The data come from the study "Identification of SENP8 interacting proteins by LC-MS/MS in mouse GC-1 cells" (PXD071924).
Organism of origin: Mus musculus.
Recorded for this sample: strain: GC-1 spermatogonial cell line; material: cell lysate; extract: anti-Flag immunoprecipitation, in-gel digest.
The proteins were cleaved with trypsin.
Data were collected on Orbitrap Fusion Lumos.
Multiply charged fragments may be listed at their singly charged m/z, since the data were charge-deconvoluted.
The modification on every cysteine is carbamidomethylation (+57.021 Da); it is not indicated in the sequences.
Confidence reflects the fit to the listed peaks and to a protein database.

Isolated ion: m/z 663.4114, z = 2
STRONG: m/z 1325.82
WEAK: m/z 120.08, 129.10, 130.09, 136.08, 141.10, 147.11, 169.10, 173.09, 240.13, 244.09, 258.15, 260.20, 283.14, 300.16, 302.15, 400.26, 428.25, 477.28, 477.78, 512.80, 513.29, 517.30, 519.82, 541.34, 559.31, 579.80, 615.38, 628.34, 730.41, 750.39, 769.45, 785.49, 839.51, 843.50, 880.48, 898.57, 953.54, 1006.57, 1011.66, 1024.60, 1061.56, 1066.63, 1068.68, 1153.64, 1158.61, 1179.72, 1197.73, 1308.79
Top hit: KEGLLGLQNLLK
ID confidence: 99%
Alternatives: none
Error: +0.3 ppm
Matched intensity: 71%
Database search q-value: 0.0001
Fragment ions:
129.10	y1-H2O+
130.09	y1-NH3+
147.11	y1+
240.13	b2-H2O+
258.15	b2+
260.20	y2+
300.16	internal EGL
400.26	a4+
428.25	b4+
477.28	b9++
541.34	b5+
615.38	y5+
785.49	y7+
839.51	b8+
898.57	y8+
953.54	b9+
1011.66	y9+
1066.63	b10+
1068.68	y10+
1179.72	b11+
1197.73	y11+
1325.82	precursor+